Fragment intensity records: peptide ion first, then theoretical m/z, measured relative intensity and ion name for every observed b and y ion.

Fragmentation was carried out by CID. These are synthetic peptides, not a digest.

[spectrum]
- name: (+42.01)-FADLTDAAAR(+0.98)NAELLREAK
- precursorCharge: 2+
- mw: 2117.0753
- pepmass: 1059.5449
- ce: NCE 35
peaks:
347.193 / 1.0 y3
376.150 / 10.0 b3
489.234 / 26.0 b4
503.294 / 18.0 y4
590.282 / 20.0 b5
600.838 / 4.0 y10++
616.378 / 12.0 y5
636.357 / 1.0 y11++
671.875 / 1.0 y12++
705.309 / 11.0 b6
707.394 / 56.0 y13++
729.462 / 33.0 y6
764.908 / 4.0 y14++
776.346 / 43.0 b7
808.402 / 2.0 b15++
815.431 / 1.0 y15++
847.383 / 33.0 b8
858.504 / 11.0 y7
871.973 / 34.0 y16++
886.452 / 2.0 b16++
918.420 / 30.0 b9
929.541 / 41.0 y8
950.974 / 5.0 b17++
965.005 / 21.0 y18++
986.492 / 3.0 b18++
1043.584 / 100.0 y9
1189.548 / 2.0 b11
1200.670 / 13.0 y10
1260.585 / 8.0 b12
1271.707 / 18.0 y11
1342.744 / 12.0 y12
1389.628 / 2.0 b13
1413.781 / 6.0 y13
1528.808 / 5.0 y14
1615.796 / 1.0 b15
1629.855 / 4.0 y15
1771.897 / 1.0 b16
1857.966 / 3.0 y17
1900.940 / 9.0 b17
1929.004 / 1.0 y18
1971.977 / 3.0 b18

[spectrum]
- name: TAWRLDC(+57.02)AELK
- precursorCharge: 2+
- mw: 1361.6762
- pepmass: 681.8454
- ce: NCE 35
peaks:
260.197 / 21.0 y2
389.239 / 2.0 y3
452.211 / 2.0 b7++
460.277 / 3.0 y4
487.729 / 2.0 b8++
502.763 / 5.0 y8++
515.273 / 6.0 b4
552.251 / 6.0 b9++
595.803 / 10.0 y9++
608.793 / 2.0 b10++
620.307 / 39.0 y5
628.357 / 4.0 b5
631.322 / 3.0 y10++
735.334 / 5.0 y6
743.383 / 53.0 b6
848.418 / 7.0 y7
903.414 / 6.0 b7
974.451 / 15.0 b8
1004.519 / 2.0 y8
1103.494 / 100.0 b9
1190.599 / 2.0 y9
1216.578 / 44.0 b10

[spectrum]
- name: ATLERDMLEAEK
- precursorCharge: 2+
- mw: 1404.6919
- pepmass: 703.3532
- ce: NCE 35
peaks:
276.155 / 9.0 y2
347.193 / 30.0 y3
415.219 / 1.0 b4
465.739 / 3.0 b8++
476.235 / 12.0 y4
496.247 / 11.0 y8++
530.261 / 5.0 b9++
560.769 / 3.0 y9++
565.779 / 3.0 b10++
571.320 / 8.0 b5
589.319 / 12.0 y5
617.311 / 8.0 y10++
667.835 / 8.0 y11++
686.347 / 46.0 b6
720.360 / 26.0 y6
817.387 / 16.0 b7
835.387 / 7.0 y7
930.471 / 38.0 b8
991.488 / 9.0 y8
1059.514 / 100.0 b9
1120.530 / 2.0 y9
1130.551 / 59.0 b10
1233.614 / 5.0 y10
1259.594 / 86.0 b11

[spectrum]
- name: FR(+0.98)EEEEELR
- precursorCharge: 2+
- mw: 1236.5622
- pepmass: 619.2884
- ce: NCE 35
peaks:
288.203 / 26.0 y2
305.161 / 15.0 b2
417.246 / 18.0 y3
434.203 / 8.0 b3
467.212 / 2.0 y7++
545.754 / 4.0 y8++
546.288 / 21.0 y4
563.246 / 3.0 b4
675.331 / 17.0 y5
692.289 / 2.0 b5
804.373 / 33.0 y6
821.331 / 1.0 b6
933.416 / 100.0 y7
950.374 / 3.0 b7
1063.458 / 2.0 b8
1090.501 / 1.0 y8

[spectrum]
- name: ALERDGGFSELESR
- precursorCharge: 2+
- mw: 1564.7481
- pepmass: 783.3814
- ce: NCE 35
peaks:
262.151 / 37.0 y2
314.171 / 1.0 b3
391.194 / 2.0 y3
470.272 / 12.0 b4
504.278 / 31.0 y4
531.746 / 2.0 b10++
585.299 / 65.0 b5
588.288 / 1.0 b11++
626.799 / 43.0 y11++
633.320 / 5.0 y5
642.321 / 2.0 b6
652.810 / 1.0 b12++
691.321 / 4.0 y12++
699.342 / 4.0 b7
720.352 / 16.0 y6
747.863 / 3.0 y13++
846.410 / 8.0 b8
867.421 / 8.0 y7
924.442 / 8.0 y8
933.442 / 8.0 b9
981.464 / 100.0 y9
1062.485 / 50.0 b10
1096.491 / 33.0 y10
1175.569 / 17.0 b11
1304.612 / 97.0 b12
1391.644 / 10.0 b13

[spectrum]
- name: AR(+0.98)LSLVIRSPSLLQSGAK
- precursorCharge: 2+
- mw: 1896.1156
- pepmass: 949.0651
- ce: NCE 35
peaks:
275.171 / 4.0 y3
342.214 / 3.0 b3
362.203 / 34.0 y4
429.246 / 2.0 b4
490.262 / 15.0 y5
494.277 / 1.0 y10++
499.311 / 3.0 b9++
542.330 / 2.0 b5
603.346 / 33.0 y6
628.870 / 2.0 y12++
641.398 / 6.0 b6
647.896 / 2.0 b12++
678.404 / 7.0 y13++
704.438 / 5.0 b13++
716.430 / 14.0 y7
734.946 / 14.0 y14++
754.482 / 4.0 b7
768.467 / 3.0 b14++
778.462 / 32.0 y15++
803.462 / 8.0 y8
835.004 / 100.0 y16++
840.494 / 6.0 b16++
876.012 / 4.0 b17++
900.515 / 52.0 y9
910.583 / 39.0 b8
913.547 / 10.0 y17++
987.547 / 47.0 y10
997.615 / 31.0 b9
1094.668 / 2.0 b10
1143.648 / 41.0 y11
1181.700 / 9.0 b11
1256.732 / 48.0 y12
1294.784 / 33.0 b12
1355.801 / 33.0 y13
1407.868 / 48.0 b13
1468.885 / 9.0 y14
1535.927 / 35.0 b14
1555.917 / 15.0 y15
1622.959 / 13.0 b15
1669.001 / 12.0 y16
1679.980 / 6.0 b16
1751.017 / 9.0 b17

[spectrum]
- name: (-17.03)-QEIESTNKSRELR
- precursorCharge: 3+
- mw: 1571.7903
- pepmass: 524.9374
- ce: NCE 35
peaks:
175.119 / 8.0 y1
209.126 / 2.0 y3++
241.082 / 4.0 b2
288.203 / 96.0 y2
330.693 / 31.0 y5++
354.166 / 2.0 b3
394.741 / 2.0 y6++
417.246 / 35.0 y3
457.217 / 2.0 b8++
483.209 / 4.0 b4
500.733 / 8.0 b9++
502.286 / 2.0 y8++
545.802 / 6.0 y9++
570.241 / 9.0 b5
578.783 / 13.0 b10++
643.305 / 100.0 b11++
660.379 / 7.0 y5
699.847 / 7.0 b12++
785.331 / 18.0 b7
788.474 / 14.0 y6
1156.559 / 1.0 b10

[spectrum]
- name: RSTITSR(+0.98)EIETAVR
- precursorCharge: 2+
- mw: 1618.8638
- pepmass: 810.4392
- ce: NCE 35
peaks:
274.187 / 3.0 y2
345.188 / 5.0 b3
402.222 / 4.0 b7++
446.272 / 83.0 y4
458.272 / 2.0 b4
523.285 / 1.0 b9++
531.283 / 1.0 y9++
559.320 / 2.0 b5
575.315 / 9.0 y5
581.807 / 2.0 y10++
638.331 / 7.0 b11++
646.352 / 2.0 b6
673.849 / 2.0 b12++
688.399 / 51.0 y6
688.873 / 5.0 y12++
723.383 / 11.0 b13++
732.389 / 100.0 y13++
803.437 / 6.0 b7
817.441 / 10.0 y7
932.480 / 13.0 b8
1045.564 / 3.0 b9
1174.606 / 63.0 b10
1275.654 / 5.0 b11
1346.691 / 7.0 b12
1376.738 / 1.0 y12
1445.759 / 37.0 b13
1463.770 / 5.0 y13

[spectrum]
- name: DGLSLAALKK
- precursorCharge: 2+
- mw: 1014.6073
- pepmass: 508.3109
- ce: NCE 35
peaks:
147.113 / 5.0 y1
173.056 / 5.0 b2
275.208 / 11.0 y2
286.140 / 7.0 b3
365.745 / 9.0 y7++
373.172 / 9.0 b4
388.292 / 11.0 y3
422.287 / 29.0 y8++
450.797 / 94.0 y9++
459.329 / 30.0 y4
486.256 / 16.0 b5
530.366 / 57.0 y5
557.293 / 6.0 b6
628.330 / 13.0 b7
643.450 / 42.0 y6
730.482 / 100.0 y7
741.414 / 19.0 b8
843.566 / 4.0 y8
869.509 / 6.0 b9
900.588 / 1.0 y9

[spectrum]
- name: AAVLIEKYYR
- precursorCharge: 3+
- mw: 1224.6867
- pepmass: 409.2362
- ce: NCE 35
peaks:
143.081 / 5.0 b2
242.150 / 2.0 b3
436.237 / 7.0 y6++
492.779 / 19.0 y7++
501.246 / 1.0 y3
542.313 / 100.0 y8++
577.832 / 17.0 y9++